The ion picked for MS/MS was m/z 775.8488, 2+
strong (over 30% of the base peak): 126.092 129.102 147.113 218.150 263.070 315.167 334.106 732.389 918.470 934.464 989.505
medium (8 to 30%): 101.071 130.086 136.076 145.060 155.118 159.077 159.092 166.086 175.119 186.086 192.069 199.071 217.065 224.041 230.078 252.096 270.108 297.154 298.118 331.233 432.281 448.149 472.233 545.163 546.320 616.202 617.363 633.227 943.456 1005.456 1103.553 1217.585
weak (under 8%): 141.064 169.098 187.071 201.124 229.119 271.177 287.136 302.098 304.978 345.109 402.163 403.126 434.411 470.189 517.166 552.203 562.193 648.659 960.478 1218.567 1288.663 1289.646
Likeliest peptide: M(ox)DANNAWDANTLAK - secure, 99%
Elemental formula: C64H99N19O24S; Cleavages seen: 12 of 13; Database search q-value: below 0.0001; Species: Bacillus subtilis; Measured neutral mass: 1549.683 Da
Annotated peaks: y_1-H2O 129.102 | y_1-NH3 130.086 | y_1 147.113 | DA-CO internal 159.077 | Imm-W 159.092 | AN internal 186.086 | DA internal 187.071 | b_2-CH4SO 199.071 | y_2-NH3 201.124 | y_2 218.150 | b_2 263.070 | b_3-CH4SO 270.108 | ANT internal 287.136 | y_3 331.233 | b_3 334.106 | DANT internal 402.163 | y_4 432.281 | b_4 448.149 | b_5-NH3 545.163 | y_5 546.320 | b_5 562.193 | b_6-NH3 616.202 | y_6 617.363 | b_6 633.227 | y_7 732.389 | y_8 918.470 | y_9 989.505 | y_10 1103.553 | y_11 1217.585

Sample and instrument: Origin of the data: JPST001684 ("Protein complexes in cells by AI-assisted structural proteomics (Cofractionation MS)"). Taxonomy: Bacillus subtilis subsp. subtilis str. 168. Recorded for this sample: strain: 168. The digestion used trypsin. Which instrument? Q Exactive.